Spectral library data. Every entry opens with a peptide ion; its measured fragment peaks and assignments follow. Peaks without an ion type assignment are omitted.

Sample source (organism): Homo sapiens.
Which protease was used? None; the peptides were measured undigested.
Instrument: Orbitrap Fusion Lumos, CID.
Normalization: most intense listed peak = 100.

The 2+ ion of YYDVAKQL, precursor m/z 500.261
673.387 100% (y6), 299.138 72% (a2), 459.292 36% (y4), 327.133 31% (b2), 868.417 30% (b7), 442.160 29% (b3), 558.359 17% (y5), 541.230 16% (b4)
740.362 16% (b6), 612.267 15% (b5), 388.254 14% (y3), 656.360 12% (y6-NH3), 513.234 12% (a4), 434.712 10% (b7^2+), 260.160 7% (y2), 242.149 7% (y2-H2O)
243.133 7% (y2-NH3), 836.453 6% (y7)
Reliability: 0.99